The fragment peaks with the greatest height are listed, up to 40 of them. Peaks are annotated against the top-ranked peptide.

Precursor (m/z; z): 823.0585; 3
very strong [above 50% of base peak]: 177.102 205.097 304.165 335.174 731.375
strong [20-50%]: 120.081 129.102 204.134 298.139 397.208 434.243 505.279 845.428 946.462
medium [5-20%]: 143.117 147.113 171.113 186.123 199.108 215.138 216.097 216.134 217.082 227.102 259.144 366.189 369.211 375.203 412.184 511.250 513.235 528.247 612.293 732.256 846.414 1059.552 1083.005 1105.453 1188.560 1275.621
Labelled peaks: imm F 120.08, y(1)-H2O 129.10, int VA-CO 143.12, y(1) 147.11, int VA 171.11, a(2) 177.10, y(2)-H2O 186.12, int PE-CO 199.11, y(2) 204.13, b(2) 205.10, int LT 215.14, int TN 216.10, int SK 216.13, int SE 217.08, int PE 227.10, int PEA 298.14, b(3) 304.17, y(3) 335.17, y(7)²⁺ 366.19, b(4) 375.20, int PEAV 397.21, int NPEA 412.18, y(4) 434.24, y(5) 505.28, int PEAVM 528.25, y(7) 731.38, y(9) 946.46, y(10) 1059.55, y(12) 1275.62
Candidates, best first:
1. GFVASSKPSNGC[Carbamidomethyl]SELTNPEAVMGK, probability 0.99
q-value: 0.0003 | Neutral mass: 2466.154 Da | Order not fixed by the main ion series: G1-F2, S5-C12, S13-E14, T16-N17, P18-E19

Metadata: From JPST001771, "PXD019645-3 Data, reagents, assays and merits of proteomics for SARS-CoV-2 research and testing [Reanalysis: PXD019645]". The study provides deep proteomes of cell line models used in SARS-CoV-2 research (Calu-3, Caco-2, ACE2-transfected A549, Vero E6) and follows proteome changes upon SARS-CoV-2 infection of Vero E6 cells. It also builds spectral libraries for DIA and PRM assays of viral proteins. The sample: material: cells. The protease used was trypsin. The spectra were recorded on Orbitrap Fusion Lumos.